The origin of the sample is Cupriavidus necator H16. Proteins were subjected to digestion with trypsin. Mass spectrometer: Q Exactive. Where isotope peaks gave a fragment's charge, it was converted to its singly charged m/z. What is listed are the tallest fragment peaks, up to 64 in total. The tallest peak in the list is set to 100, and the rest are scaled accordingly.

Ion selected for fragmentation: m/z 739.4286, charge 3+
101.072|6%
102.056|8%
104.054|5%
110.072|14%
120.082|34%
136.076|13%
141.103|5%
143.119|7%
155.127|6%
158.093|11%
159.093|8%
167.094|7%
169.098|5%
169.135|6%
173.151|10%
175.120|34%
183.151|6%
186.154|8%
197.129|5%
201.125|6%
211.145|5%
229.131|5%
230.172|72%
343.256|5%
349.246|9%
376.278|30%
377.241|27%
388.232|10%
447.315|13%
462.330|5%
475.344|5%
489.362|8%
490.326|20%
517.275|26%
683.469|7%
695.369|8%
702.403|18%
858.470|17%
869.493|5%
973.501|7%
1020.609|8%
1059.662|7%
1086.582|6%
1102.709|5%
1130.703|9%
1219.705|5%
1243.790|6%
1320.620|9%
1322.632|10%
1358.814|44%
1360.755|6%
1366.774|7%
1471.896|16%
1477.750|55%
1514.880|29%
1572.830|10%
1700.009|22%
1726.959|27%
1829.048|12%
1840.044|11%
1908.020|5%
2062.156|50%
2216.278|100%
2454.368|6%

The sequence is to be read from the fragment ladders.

Precursor neutral mass is 2215.264 Da (m/z 739.4286, charge state 3+).

y ions: C-terminus first, starting mass water plus a proton (19.018):
y1 175.120: +156.102 = R
y ion 388.232: +213.112 = maybe G + R, or N + V; order not shown
y ion 517.275: +129.043 = E
y ion 858.470: +341.195 = residues not identified by this step
y ion 973.501: +115.031 = D
y ion 1086.582: +113.081 = L/I
y ion 1514.880: +428.298 = maybe A + K(+229.16); order not shown
y ion 1726.959: +212.079 = maybe D + P; order not shown
y ion 1840.044: +113.085 = L/I
From the last y ion up to MH+: 376.23 = F with the terminal +229.16

b ions: N-terminus first, starting mass one proton (1.007):
b1 377.241: +376.234 = F with the terminal +229.16
b2 490.326: +113.085 = L/I
b4 702.403: +212.077 = maybe D + P; order not shown
b5 1059.662: +357.259 = K(+229.16)
b6 1130.703: +71.041 = A
b7 1243.790: +113.087 = L/I
b8 1358.814: +115.024 = D
b9 1471.896: +113.082 = L/I
b11 1700.009: +228.113 = maybe D + L/I, or E + V, or M + P; order not shown
b12 1829.048: +129.039 = E

What the steps support is [+229.1629]-FL<212.077>K[+229.1629]ALDL<228.113>E<213.112>R; they leave the rest open. L stands for leucine or isoleucine, which have the same mass.

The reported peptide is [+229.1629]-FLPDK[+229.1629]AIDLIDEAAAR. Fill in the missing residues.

PD weighs 212.080, for the gap of 212.077.
ID weighs 228.111, for the gap of 228.113.
AAA weighs 213.111, for the gap of 213.112.
Whole peptide: calculated 2215.262 Da, measured 2215.264.

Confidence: 99%
Peak annotations:
- E immonium, 102.056
- F immonium, 120.082
- y1-NH3, 158.093
- y1, 175.120
- internal LP-CO, 183.151
- internal LP, 211.145
- y2-NH3, 229.131
- tag ion, 230.172
- a1, 349.246
- b1, 377.241
- y4, 388.232
- a2, 462.330
- b2, 490.326
- y5, 517.275
- b4, 702.403
- y8, 858.470
- internal PDK[+229.1629]AID, 869.493
- y9, 973.501
- b5, 1059.662
- y10, 1086.582
- a6, 1102.709
- b6, 1130.703
- b7, 1243.790
- b8, 1358.814
- b9, 1471.896
- y12, 1514.880
- b11, 1700.009
- y14, 1726.959
- b12, 1829.048
- y15, 1840.044
- precursor, 2216.278